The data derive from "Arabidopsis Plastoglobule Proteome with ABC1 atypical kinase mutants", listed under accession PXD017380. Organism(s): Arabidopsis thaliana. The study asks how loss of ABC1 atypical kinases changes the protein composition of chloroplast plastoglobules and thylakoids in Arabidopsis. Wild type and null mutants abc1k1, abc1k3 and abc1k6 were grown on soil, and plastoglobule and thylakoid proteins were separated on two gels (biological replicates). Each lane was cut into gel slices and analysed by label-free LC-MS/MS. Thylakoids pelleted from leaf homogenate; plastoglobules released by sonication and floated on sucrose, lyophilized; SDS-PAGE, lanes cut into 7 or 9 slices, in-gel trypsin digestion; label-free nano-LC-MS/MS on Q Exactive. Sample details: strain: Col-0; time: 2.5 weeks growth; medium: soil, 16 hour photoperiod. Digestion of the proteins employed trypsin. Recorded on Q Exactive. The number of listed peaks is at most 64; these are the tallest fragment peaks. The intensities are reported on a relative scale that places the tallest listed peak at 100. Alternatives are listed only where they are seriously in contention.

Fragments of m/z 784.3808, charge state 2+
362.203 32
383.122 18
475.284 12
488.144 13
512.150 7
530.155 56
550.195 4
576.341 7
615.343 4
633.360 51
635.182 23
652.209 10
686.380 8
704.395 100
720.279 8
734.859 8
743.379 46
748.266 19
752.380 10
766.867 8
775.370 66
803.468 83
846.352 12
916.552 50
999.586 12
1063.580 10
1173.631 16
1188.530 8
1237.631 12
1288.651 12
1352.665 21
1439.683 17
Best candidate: QSDC(+71.04)M(+15.99)IVAGTLTNK
Assignment confidence: probable
PTMs: propionamide on C4 and oxidation on M5 | Molecular formula: C63H110N18O24S2 | Monoisotopic mass: 1566.7382 Da | Matched intensity: 78% | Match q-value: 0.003 | Source protein: NADH dehydrogenase [ubiquinone] iron-sulfur protein 7, mitochondrial (At5g11770, Q42577) | Protein positions: 121-134 | Observed mass: 1566.747 Da
Identified fragments:
* 362.203 = y3
* 475.284 = y4
* 576.341 = y5
* 633.360 = y6
* 704.395 = y7
* 803.468 = y8
* 916.552 = y9
* 1063.580 = y10
* 1237.631 = y11
* 1352.665 = y12
* 1439.683 = y13
* 652.209 = b5
* 615.343 = y6-H2O
* 686.380 = y7-H2O
* 999.586 = y10-CH4SO
* 1173.631 = y11-CH4SO
* 488.144 = b4-NH3
* 635.182 = b5-NH3
* 748.266 = b6-NH3
* 846.352 = b7-H2O
* 1188.530 = b11-H2O
* 752.380 = precursor-CH4SO 2+
* 775.370 = precursor-H2O 2+